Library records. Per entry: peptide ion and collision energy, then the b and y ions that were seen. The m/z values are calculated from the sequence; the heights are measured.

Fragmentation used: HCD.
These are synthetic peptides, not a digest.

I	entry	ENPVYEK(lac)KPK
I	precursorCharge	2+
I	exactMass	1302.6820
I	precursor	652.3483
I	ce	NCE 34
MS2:
147.113   105 y1 / 244.093   332 b2 / 244.166   316 y2 / 341.146   70 b3 / 372.261   79 y3 / 432.745   84 y6^2 /
440.214   45 b4 / 482.279   35 y7^2 / 530.805   606 y8^2 / 572.377   159 y4 / 587.827   31 y9^2 / 701.419   247 y5 /
864.483   999 y6 / 963.551   201 y7 / 1060.604   368 y8

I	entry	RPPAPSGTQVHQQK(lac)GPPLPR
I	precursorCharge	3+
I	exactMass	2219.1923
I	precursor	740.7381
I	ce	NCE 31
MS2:
175.119   999 y1 / 272.172   832 y2 / 332.182   36 b7^2 / 382.706   136 b8^2 / 418.753   25 y7^2 / 422.251   49 b4 /
446.735   159 b9^2 / 482.309   124 y4 / 496.270   283 b10^2 / 564.799   350 b11^2 / 579.361   487 y5 / 606.336   33 b6 /
615.341   620 y10^2 / 628.828   504 b12^2 / 636.383   735 y6 / 664.875   20 y11^2 / 692.858   287 b13^2 / 764.405   55 b8 /
779.428   34 y13^2 / 792.916   491 b14^2 / 807.939   30 y14^2 / 821.426   191 b15^2 / 836.499   382 y7 / 892.464   531 b9 /
899.982   32 y16^2 / 918.479   33 b17^2 / 964.557   830 y8 / 975.021   270 b18^2 / 984.026   15 y18^2 / 991.532   388 b10 /
1032.553   201 y19^2 / 1092.616   623 y9 / 1128.591   181 b11 / 1229.675   190 y10 / 1256.649   50 b12 / 1456.802   11 y12

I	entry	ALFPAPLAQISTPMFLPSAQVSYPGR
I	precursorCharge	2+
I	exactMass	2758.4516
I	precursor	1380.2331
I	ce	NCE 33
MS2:
175.119   80 y1 / 185.128   98 b2 / 329.193   325 y3 / 332.197   107 b3 / 429.250   84 b4 / 492.257   88 y4 /
500.287   30 b5 / 579.289   168 y5 / 597.340   51 b6 / 678.357   110 y6 / 710.424   49 b7 / 781.461   48 b8 /
806.416   99 y7 / 877.453   50 y8 / 909.519   56 b9 / 964.485   38 y9 / 1022.603   42 b10 / 1061.537   843 y10 /
1174.621   222 y11 / 1321.690   117 y12 / 1452.730   28 y13 / 1549.783   999 y14 / 1650.831   175 y15 / 1737.863   473 y16 /
1850.947   175 y17 / 1979.005   116 y18

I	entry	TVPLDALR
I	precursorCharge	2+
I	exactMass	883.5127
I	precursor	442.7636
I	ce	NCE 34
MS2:
175.119   999 y1 / 201.123   90 b2 / 288.203   212 y2 / 294.179   23 y5^2 / 298.176   34 b3 / 359.240   527 y3 /
526.287   82 b5 / 597.324   67 b6

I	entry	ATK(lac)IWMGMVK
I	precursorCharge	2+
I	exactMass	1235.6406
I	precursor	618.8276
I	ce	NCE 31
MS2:
147.113   340 y1 / 173.092   381 b2 / 246.181   234 y2 / 283.145   32 y5^2 / 373.208   245 b3 / 402.210   11 b6^2 /
434.243   477 y4 / 486.292   103 b4 / 532.785   91 y8^2 / 565.284   336 y5 / 583.309   207 y9^2 / 751.363   999 y6 /
860.433   37 b7 / 864.447   585 y7 / 1064.563   280 y8 / 1165.611   21 y9

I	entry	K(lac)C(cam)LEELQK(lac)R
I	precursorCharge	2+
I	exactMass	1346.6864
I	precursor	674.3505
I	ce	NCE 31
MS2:
175.119   891 y1 / 361.154   190 b2 / 373.214   43 y5^2 / 375.235   230 y2 / 503.294   112 y3 / 616.378   328 y4 /
745.420   397 y5 / 874.463   523 y6 / 987.547   999 y7

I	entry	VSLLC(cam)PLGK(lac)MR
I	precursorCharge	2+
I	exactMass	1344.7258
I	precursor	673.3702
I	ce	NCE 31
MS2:
175.119   702 y1 / 187.108   152 b2 / 300.192   346 b3 / 306.159   33 y2 / 387.221   203 y6^2 / 413.276   131 b4 /
467.236   5 y7^2 / 506.276   5 y3 / 563.297   110 y4 / 676.381   85 y5 / 773.434   999 y6 / 840.465   42 b8 /
1046.549   20 y8